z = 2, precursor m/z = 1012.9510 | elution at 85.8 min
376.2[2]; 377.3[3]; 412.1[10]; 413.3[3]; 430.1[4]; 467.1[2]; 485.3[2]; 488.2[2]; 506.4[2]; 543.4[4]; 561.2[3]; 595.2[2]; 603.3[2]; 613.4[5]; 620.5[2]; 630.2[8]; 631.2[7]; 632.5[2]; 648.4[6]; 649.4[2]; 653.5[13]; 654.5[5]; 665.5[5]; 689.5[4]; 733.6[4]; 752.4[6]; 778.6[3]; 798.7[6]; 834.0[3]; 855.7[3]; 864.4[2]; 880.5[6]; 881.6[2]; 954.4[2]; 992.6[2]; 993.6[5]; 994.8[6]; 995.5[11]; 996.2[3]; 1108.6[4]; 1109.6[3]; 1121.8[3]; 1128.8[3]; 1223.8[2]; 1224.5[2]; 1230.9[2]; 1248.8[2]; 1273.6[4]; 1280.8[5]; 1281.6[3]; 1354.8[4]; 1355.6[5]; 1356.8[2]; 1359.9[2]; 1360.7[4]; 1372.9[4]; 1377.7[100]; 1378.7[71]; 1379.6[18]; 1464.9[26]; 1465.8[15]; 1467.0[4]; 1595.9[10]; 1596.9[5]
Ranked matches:
1. EWNMSPGDDLQVFETEK	very high
Calculated mass: 2023.8833 Da
Error: +2.0 ppm
Matched intensity: 75%
Cleavages seen: 12 of 16
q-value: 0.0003
From protein: Putative amidohydrolase (HNR31_001649, A0A7V9Z6C6)
Peak identities:
377.3 y3
412.1 b3-H2O
430.1 b3
506.4 y4
543.4 b4-H2O
561.2 b4
620.5 a5
630.2 b5-H2O
648.4 b5
649.4 b5 M+1
653.5 y5
654.5 y5 M+1
689.5 y12(2+)
752.4 y6
798.7 y14(2+)
855.7 y15(2+)
880.5 y7
881.6 y7 M+1
993.6 y8
1108.6 y9
1109.6 y9 M+1
1273.6 b11
1280.8 y11
1354.8 b12-H2O
1355.6 b12-NH3
1359.9 y12-H2O
1360.7 y12-NH3
1377.7 y12
1378.7 y12 M+1
1464.9 y13
1465.8 y13 M+1
1595.9 y14
1596.9 y14 M+1

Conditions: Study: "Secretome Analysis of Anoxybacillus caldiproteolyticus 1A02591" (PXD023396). Derived from Thermaerobacillus caldiproteolyticus. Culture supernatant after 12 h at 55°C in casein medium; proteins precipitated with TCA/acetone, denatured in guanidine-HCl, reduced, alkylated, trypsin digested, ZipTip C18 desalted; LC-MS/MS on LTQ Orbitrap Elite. Sample conditions: strain: 1A02591; material: culture supernatant (secretome); medium: casein medium (0.3% casein, 0.2% yeast extract, artificial seawater, pH 7.5); time: 12 h growth at 55°C; extract: TCA/acetone precipitated proteins, trypsin digest; genome: JAEILW000000000. Proteins were cut into peptides with trypsin. Recorded with CID fragmentation (instrument: LTQ Orbitrap Elite). Fragment tolerance: 0.5 m/z.